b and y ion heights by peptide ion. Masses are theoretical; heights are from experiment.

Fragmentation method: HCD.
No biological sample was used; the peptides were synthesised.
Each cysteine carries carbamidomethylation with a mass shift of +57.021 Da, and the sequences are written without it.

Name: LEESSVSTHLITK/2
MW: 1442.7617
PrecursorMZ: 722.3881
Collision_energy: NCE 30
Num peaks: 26
147.113 12 y1
243.134 100 b2
248.160 36 y2
361.245 14 y3
372.177 21 b3
449.771 1 y8^2+
459.209 6 b4
474.329 13 y4
493.287 4 y9^2+
536.803 9 y10^2+
542.269 1 b10^2+
546.241 3 b5
601.325 29 y11^2+
611.388 14 y5
645.309 2 b6
665.846 18 y12^2+
799.467 58 y7
898.536 25 y8
970.448 7 b9
985.568 30 y9
1072.600 42 y10
1083.532 12 b10
1196.616 10 b11
1201.642 45 y11
1297.663 2 b12
1330.685 6 y12

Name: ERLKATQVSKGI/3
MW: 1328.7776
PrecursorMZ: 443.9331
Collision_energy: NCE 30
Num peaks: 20
132.102 47 y1
189.123 73 y2
286.151 20 b2
299.687 27 b5^2+
317.218 33 y3
350.211 13 b6^2+
399.235 13 b3
404.250 100 y4
414.240 20 b7^2+
503.319 100 y5
527.330 53 b4
571.338 53 b10^2+
598.367 47 b5
599.849 60 b11^2+
631.377 27 y6
699.415 20 b6
732.425 20 y7
827.473 20 b7
926.542 20 b8
1013.574 20 b9

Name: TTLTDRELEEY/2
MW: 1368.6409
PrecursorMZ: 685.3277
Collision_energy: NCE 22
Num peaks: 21
182.081 45 y1
203.103 26 b2
311.124 23 y2
316.187 4 b3
417.234 5 b4
440.166 10 y3
465.748 2 b8^2+
530.269 17 b9^2+
553.250 5 y4
584.280 12 y9^2+
594.791 100 b10^2+
634.804 3 y10^2+
688.362 4 b6
817.405 9 b7
838.394 3 y6
930.489 37 b8
953.421 14 y7
1054.469 37 y8
1059.532 75 b9
1167.553 34 y9
1188.574 40 b10

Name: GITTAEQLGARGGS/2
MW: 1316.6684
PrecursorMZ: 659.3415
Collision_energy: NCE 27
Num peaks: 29
106.050 2 y1
171.113 23 b2
220.093 2 y3
272.160 20 b3
373.208 5 b4
376.194 21 y4
437.723 2 y9^2+
444.245 11 b5
447.231 17 y5
473.241 3 y10^2+
504.252 100 y6
523.765 8 y11^2+
549.799 4 b11^2+
573.288 8 b6
574.289 28 y12^2+
578.309 2 b12^2+
606.820 4 b13^2+
617.337 46 y7
630.831 1 y13^2+
701.346 9 b7
745.395 36 y8
814.430 11 b8
871.452 2 b9
874.438 56 y9
942.489 2 b10
945.475 37 y10
1046.522 26 y11
1098.590 5 b11
1147.570 18 y12

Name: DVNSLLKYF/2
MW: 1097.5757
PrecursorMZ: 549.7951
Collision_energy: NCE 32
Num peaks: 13
166.086 74 y1
215.103 87 b2
329.150 92 y2
342.210 3 y5^2+
416.178 34 b4
457.245 100 y3
529.262 22 b5
570.329 70 y4
642.346 15 b6
683.413 26 y5
770.441 33 b7
884.488 51 y7
933.504 25 b8

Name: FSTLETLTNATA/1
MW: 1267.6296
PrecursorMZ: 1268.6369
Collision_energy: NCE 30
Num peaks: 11
235.108 11 b2
336.155 100 b3
449.239 54 b4
477.230 52 y5
578.282 82 b5
679.330 87 b6
691.362 21 y7
792.414 41 b7
893.461 28 b8
1007.504 13 b9
1078.542 85 b10